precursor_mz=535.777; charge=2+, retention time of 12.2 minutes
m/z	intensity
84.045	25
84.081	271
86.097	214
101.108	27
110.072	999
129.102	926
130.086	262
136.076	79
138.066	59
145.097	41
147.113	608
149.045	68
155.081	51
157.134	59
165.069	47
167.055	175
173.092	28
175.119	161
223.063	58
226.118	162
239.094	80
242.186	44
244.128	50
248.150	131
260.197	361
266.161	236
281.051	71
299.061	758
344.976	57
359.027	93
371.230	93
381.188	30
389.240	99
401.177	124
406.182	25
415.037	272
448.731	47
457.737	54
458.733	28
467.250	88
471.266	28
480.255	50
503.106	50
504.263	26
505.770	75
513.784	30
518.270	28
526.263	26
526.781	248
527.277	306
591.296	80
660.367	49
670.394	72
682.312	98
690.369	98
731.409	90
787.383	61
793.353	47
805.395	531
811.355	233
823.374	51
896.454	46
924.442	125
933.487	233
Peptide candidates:
1. HKDVSDELK (prob. 99%)
Modifications: none; Elemental formula: C45H75N13O17; Intensity explained: 63%; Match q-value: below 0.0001; Measured neutral mass: 1069.539 Da; Residues the ladder does not order: none
Fragment assignments:
147.113  y1
260.197  y2
389.240  y3
504.263  y4
591.296  y5
690.369  y6
805.395  y7
933.487  y8
467.250  y8++
266.161  b2
381.188  b3
480.255  b4
682.312  b6
811.355  b7
406.182  b7++
924.442  b8
129.102  y1-H2O
130.086  y1-NH3
242.186  y2-H2O
371.230  y3-H2O
787.383  y7-H2O
458.733  y8-NH3++
248.150  b2-H2O
793.353  b7-H2O
244.128  int KD
84.045  E-H2O immonium
84.081  K-NH3 immonium
86.097  L/I immonium
101.108  K immonium
110.072  H immonium

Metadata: Origin (species): Nasonia vitripennis. The enzyme used for digestion was trypsin. The instrument used was Q Exactive HF.